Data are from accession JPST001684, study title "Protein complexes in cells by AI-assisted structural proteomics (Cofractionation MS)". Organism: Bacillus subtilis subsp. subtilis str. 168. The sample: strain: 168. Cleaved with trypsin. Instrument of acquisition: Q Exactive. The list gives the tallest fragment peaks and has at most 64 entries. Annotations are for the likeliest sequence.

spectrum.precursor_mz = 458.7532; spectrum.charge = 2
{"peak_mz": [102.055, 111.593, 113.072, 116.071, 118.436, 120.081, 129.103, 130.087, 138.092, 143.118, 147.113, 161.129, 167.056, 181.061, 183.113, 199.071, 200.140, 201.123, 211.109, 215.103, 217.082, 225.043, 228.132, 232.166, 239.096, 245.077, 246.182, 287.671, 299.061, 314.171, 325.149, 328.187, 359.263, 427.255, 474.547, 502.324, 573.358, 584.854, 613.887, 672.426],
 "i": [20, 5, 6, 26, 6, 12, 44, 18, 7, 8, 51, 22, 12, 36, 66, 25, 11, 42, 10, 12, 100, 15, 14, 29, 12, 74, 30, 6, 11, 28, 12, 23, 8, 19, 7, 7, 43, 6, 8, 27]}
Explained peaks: 147.113 y1; 246.182 y2; 359.263 y3; 502.324 y4; 573.358 y5; 672.426 y6; 245.077 b2; 129.103 y1-H2O; 130.087 y1-NH3; 217.082 a2; 314.171 internal VAE[+14.0157]; 328.187 internal AE[+14.0157]L; 427.255 internal VAE[+14.0157]L; 102.055 Imm-E
Possible identities:
  DEVAE[+14.0157]LVK	probable
Mods: methylation on E5
Theoretical neutral mass: 915.4913 Da
Precursor mass error: +0.6 ppm
Intensity explained: 54%
Bonds covered: 6 of 7
Measured neutral mass: 915.492 Da
Residues whose order the peaks leave open: D1-E2